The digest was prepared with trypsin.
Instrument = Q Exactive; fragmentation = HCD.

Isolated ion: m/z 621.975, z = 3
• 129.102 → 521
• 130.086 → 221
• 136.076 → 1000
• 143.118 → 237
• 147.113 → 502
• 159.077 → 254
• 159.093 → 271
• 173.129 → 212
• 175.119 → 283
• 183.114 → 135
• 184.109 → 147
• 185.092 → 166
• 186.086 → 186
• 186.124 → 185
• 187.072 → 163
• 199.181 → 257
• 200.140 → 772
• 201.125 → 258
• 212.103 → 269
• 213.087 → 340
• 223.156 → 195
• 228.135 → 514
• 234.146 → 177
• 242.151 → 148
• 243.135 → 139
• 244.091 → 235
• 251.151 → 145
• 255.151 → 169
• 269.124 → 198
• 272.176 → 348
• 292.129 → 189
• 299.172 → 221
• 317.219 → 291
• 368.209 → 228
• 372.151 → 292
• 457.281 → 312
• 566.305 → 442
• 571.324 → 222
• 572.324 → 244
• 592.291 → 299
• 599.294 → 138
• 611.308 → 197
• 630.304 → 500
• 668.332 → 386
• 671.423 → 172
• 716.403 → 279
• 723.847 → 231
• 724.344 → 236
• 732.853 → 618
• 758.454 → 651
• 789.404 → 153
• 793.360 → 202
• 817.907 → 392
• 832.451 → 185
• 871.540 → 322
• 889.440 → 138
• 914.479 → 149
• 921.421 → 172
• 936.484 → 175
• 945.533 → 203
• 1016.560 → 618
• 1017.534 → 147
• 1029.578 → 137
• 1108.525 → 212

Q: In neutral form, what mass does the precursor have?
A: Subtract 1.00728 from the m/z and multiply the result by 3: 1862.903 Da.

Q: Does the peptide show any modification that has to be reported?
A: Yes. Mods: deamidation on N14.

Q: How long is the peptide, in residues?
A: 17 residues.

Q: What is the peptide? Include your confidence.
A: AGTGIENIEEDFRN(+0.98)GLK - 98%

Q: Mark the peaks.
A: 129.102 y1-H2O, 130.086 y1-NH3, 147.113 y1, 212.103 b3-H2O, 269.124 b4-H2O, 317.219 y3, 368.209 y6^2, 571.324 y5-NH3, 611.308 y10^2, 668.332 y11^2, 723.847 y12-H2O^2, 724.344 y12-NH3^2, 732.853 y12^2, 789.404 y13^2, 817.907 y14^2, 1108.525 y9

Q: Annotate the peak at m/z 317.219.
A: m/z 317.219 = y3; the last 3 residues (GLK), charge 1+.

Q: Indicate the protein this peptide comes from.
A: Alpha-actinin, sarcomeric (PSYICH_LOCUS5733, A0A9P0CRR4), residues 54 to 70.